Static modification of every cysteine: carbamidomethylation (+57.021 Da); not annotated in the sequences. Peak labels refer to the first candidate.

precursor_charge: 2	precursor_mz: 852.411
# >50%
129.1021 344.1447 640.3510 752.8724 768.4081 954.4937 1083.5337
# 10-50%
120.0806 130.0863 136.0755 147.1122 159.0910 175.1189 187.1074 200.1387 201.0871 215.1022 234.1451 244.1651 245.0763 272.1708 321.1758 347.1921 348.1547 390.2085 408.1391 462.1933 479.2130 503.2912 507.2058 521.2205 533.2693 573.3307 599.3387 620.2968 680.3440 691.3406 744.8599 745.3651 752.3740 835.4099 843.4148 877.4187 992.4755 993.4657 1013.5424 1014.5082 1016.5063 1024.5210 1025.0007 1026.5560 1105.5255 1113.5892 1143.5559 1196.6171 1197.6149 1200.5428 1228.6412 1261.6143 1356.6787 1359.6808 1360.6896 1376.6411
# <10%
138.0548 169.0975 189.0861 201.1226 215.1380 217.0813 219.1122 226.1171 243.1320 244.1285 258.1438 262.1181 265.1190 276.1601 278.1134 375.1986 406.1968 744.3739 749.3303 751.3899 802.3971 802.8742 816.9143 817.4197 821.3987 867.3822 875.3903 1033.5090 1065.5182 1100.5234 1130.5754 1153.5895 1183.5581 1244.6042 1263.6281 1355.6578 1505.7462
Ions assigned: 136.0755 -> imm. Y, 159.0910 -> imm. W, 175.1189 -> y1, 187.1074 -> a2, 215.1022 -> b2, 344.1447 -> b3, 390.2085 -> y3, 406.1968 -> EYL internal, 408.1391 -> DEY internal, 479.2130 -> a4, 503.2912 -> y4, 507.2058 -> b4, 521.2205 -> DEYL internal, 533.2693 -> y8-H2O(2+), 620.2968 -> b5, 640.3510 -> y5, 680.3440 -> y10(2+), 744.8599 -> y11(2+), 745.3651 -> y11(2+) iso1, 749.3303 -> b6, 751.3899 -> y6-NH3, 768.4081 -> y6, 954.4937 -> y7, 1065.5182 -> y8-H2O, 1083.5337 -> y8, 1196.6171 -> y9, 1197.6149 -> y9 iso1, 1200.5428 -> b9, 1359.6808 -> y10, 1360.6896 -> y10 iso1
Proposed peptides: {"VDEYLEWQHLNTR at M+1": "90%"}
Intensity explained: 43%
Residues the ladder does not order: V1-D2, N11-T12

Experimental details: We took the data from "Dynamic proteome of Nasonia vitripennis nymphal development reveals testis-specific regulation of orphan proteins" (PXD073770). Organism(s): Nasonia vitripennis. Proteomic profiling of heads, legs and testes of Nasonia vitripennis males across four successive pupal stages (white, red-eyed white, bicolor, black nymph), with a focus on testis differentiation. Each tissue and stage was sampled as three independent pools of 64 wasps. Digested with trypsin. For these measurements the instrument was Q Exactive HF.